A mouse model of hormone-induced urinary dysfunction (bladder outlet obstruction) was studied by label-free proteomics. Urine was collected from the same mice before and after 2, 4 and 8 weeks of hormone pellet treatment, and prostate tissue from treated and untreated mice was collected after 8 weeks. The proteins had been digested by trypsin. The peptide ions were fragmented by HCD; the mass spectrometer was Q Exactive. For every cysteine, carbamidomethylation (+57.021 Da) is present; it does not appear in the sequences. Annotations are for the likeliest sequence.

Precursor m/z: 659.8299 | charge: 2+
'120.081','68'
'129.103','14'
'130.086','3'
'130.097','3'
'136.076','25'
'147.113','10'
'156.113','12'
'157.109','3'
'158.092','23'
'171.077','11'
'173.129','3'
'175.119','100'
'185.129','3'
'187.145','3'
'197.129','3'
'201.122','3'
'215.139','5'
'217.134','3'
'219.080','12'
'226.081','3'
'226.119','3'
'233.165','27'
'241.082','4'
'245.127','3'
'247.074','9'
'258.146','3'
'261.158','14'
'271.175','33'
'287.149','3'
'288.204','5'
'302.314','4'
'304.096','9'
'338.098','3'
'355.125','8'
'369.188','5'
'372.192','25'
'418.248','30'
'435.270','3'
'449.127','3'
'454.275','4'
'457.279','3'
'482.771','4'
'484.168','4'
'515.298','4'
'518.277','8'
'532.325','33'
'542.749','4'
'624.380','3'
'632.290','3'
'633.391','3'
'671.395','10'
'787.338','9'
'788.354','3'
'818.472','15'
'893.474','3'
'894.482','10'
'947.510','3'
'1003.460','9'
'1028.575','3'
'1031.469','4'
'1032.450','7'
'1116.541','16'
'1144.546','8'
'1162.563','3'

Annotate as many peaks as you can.
175.119: y1; 120.081: imm(F); 532.325: y4; 271.175: y2-NH3; 418.248: y6²⁺; 233.165: int FI-CO; 158.092: y1-NH3; 1116.541: a9; 818.472: y6-NH3; 261.158: int FI; 671.395: y5-NH3; 787.338: b6; 1003.460: a8; 355.125: b3; 1144.546: b9; 288.204: y2; 484.168: b4; 1031.469: b8; 515.298: y4-NH3; 482.771: y7²⁺; 338.098: b3-NH3; 245.127: int PF; 947.510: y7-NH3; 157.109: y1-H2O; 226.081: b2; 435.270: y3; 217.134: int PF-CO

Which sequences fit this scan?
[Gln->pyro-Glu]-QNEEFRPFIR
Certainty: 99%